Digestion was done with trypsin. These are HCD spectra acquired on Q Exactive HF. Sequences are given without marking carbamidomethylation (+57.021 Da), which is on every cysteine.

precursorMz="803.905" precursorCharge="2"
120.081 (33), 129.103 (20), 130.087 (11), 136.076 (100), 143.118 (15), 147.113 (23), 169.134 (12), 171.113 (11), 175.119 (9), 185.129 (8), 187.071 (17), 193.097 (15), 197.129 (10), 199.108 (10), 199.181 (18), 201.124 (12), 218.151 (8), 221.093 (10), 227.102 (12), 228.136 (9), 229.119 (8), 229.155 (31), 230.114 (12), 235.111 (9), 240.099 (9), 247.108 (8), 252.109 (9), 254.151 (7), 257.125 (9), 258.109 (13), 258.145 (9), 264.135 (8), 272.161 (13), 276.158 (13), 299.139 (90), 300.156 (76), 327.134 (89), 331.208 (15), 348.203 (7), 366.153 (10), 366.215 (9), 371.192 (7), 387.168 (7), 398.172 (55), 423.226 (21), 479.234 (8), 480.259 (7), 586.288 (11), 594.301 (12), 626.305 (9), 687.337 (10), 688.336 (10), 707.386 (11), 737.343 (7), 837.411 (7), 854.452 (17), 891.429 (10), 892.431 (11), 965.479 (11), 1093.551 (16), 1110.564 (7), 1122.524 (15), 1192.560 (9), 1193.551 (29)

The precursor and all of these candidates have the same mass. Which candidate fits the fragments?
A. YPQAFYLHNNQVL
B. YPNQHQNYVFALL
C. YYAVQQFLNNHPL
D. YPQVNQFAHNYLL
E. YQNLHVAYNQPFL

Answer: C
Matched ions (b and y): 0 for A, 0 for B, 9 for C, 0 for D and 0 for E.

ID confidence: almost certain
Peaks accounted for: 120.08 [immonium F], 136.08 [immonium Y], 143.12 [internal-AV-CO], 171.11 [internal-AV], 228.14 [internal-VQ], 229.16 [y2], 252.11 [internal-NH], 257.13 [internal-QQ], 299.14 [a2], 327.13 [b2], 348.20 [y3-H2O], 366.15 [internal-NNH], 366.22 [y3], 398.17 [b3], 479.23 [b4-H2O], 480.26 [y4], 594.30 [y5], 707.39 [y6], 854.45 [y7], 965.48 [y8-NH3], 1093.55 [y9-NH3], 1110.56 [y9]